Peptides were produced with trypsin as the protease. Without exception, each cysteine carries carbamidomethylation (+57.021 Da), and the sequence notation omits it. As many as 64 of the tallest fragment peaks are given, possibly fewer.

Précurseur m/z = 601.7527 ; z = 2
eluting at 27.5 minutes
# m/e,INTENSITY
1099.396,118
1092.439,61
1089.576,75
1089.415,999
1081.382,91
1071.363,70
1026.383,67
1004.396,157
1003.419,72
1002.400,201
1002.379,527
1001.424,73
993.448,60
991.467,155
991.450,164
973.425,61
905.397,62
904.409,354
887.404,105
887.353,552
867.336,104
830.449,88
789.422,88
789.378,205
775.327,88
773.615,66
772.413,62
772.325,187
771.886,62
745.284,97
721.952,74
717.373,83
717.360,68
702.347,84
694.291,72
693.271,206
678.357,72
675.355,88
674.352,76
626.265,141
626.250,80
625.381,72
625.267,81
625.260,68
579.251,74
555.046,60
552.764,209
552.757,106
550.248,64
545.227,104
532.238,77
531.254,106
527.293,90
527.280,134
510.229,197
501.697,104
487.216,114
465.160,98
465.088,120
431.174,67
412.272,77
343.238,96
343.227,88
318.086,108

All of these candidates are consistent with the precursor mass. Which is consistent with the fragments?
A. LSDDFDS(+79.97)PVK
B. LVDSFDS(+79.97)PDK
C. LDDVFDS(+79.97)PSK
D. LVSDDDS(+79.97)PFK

Result: A, LSDDFDS(+79.97)PVK. Matched fragment ions of the b and y series: 10 for A, 1 for B, 1 for C and 1 for D.

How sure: 99%
Labelled peaks:
343.238 → y3
431.174 → b4
465.160 → internal SDDF
501.697 → y8(2+)
510.229 → y4
527.280 → y5-H3PO4
552.764 → precursor-H3PO4(2+)
625.260 → y5
674.352 → y6-H3PO4
693.271 → b6
772.325 → y6
789.378 → y7-H3PO4
887.353 → y7
904.409 → y8-H3PO4
991.450 → y9-H3PO4
1002.379 → y8
1089.415 → y9